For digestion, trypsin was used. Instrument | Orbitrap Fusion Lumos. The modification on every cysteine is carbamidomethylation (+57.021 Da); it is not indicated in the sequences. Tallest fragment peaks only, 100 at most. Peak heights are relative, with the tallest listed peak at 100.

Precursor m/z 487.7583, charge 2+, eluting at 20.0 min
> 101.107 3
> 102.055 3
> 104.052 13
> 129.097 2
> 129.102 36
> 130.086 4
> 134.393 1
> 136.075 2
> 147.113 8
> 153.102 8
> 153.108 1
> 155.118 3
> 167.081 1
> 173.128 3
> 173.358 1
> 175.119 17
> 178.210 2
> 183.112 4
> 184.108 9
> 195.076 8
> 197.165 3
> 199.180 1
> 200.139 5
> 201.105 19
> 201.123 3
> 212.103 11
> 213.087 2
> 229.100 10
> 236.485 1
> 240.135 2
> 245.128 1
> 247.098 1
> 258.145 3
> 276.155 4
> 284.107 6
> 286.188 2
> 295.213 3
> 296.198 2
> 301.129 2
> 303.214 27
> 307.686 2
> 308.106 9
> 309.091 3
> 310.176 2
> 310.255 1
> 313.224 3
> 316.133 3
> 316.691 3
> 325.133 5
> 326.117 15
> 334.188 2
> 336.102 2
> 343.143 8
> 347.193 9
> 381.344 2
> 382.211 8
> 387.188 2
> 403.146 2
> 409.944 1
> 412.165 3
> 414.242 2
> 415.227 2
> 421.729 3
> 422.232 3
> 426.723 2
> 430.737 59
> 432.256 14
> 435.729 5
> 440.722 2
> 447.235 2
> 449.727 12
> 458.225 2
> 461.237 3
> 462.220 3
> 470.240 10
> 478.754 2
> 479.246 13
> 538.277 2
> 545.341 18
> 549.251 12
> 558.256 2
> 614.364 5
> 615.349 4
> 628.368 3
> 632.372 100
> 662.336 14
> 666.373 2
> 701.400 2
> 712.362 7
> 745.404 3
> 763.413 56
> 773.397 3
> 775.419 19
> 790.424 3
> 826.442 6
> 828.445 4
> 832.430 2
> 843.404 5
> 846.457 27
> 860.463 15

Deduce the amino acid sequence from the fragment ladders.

The precursor at m/z 487.7583, charge 2+, has a neutral mass of 973.502 Da.

y series, read from the C-terminus, beginning at water plus a proton (19.018):
y1 175.119: +156.101 = R
y2 303.214: +128.095 = K
y3 432.256: +129.042 = E
y4 545.341: +113.085 = L/I
y5 632.372: +87.031 = S
y6 763.413: +131.041 = M
y7 860.463: +97.050 = P
What is left from the last y ion to MH+: 114.05 = N

b ladder from the N-terminus, baseline proton = 1.007:
b2 212.103: +211.096 = a gap that fits N + P (order open)
b3 343.143: +131.040 = M

The peptide in the match is NPMSLEKR, at 973.502 Da by calculation. The ladders do not distinguish L from I.

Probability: 0.99
Explained peaks:
imm. K 101.107
imm. E 102.055
imm. M 104.052
internal-SL-CO 173.128
y1 175.119
internal-SL-H2O 183.112
a2 184.108
b2-NH3 195.076
internal-PM-CO 201.105
internal-SL 201.123
b2 212.103
internal-PM 229.100
internal-EK-H2O 240.135
internal-EK 258.145
y2-NH3 286.188
y2 303.214
y5-H2O 2+ 307.686
internal-PMS 316.133
y5 2+ 316.691
b3-H2O 325.133
b3-NH3 326.117
b3 343.143
y6 2+ 382.211
b4-H2O 412.165
y3-H2O 414.242
y3-NH3 415.227
y7-H2O 2+ 421.729
y7-H2O 2+ iso1 422.232
y7 2+ 430.737
y3 432.256
precursor-H2O 2+ 478.754
precursor-NH3 2+ 479.246
y4 545.341
internal-PMSLE 558.256
y5-H2O 614.364
y5-NH3 615.349
y5 632.372
y6-H2O 745.404
y6 763.413
y7 860.463
Probable co-eluting peptide: KALISDAEK, 2+, precursor 487.78. Ions: y1 147.113, b2 200.139, y2 276.155, b3 313.224, y3 347.193, y4 462.220, y5 549.251, b6 628.368, y6 662.336, y7 775.419, b8 828.445, y8 846.457